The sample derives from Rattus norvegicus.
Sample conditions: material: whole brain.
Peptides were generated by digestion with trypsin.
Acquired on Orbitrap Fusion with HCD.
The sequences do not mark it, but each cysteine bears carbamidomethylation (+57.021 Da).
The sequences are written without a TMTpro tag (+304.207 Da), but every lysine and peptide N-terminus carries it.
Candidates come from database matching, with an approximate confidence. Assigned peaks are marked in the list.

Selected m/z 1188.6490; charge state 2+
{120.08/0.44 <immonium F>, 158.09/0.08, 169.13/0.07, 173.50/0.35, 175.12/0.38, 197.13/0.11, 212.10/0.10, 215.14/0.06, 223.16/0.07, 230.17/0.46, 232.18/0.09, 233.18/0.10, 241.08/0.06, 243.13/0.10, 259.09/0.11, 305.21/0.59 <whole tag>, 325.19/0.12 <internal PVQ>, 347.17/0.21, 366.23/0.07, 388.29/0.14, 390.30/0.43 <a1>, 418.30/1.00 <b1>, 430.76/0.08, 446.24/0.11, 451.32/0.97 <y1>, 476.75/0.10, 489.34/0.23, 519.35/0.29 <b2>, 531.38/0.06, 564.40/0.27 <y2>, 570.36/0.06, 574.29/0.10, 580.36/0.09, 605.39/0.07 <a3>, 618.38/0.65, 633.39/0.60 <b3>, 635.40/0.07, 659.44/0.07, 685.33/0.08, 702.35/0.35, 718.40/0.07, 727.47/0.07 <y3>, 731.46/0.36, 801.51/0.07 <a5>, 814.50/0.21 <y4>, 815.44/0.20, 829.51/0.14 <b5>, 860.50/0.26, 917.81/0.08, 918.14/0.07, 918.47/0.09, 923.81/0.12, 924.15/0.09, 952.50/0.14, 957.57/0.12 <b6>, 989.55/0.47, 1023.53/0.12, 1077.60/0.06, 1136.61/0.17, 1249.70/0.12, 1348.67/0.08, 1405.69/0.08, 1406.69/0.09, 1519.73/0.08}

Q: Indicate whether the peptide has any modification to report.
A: No.

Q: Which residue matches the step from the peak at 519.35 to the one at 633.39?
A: The separation is 114.04, consistent with asparagine (N) at residue mass 114.04.

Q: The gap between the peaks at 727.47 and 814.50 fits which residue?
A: The interval measures 87.03 and matches serine (S), residue mass 87.03.

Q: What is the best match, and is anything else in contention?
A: LTNPVQLDDFDSYIK 99%

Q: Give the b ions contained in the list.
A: b1, b2, b3, b5 and b6.

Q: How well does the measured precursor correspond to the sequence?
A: The error is -1.5 ppm relative to the theoretical m/z of 1188.6508.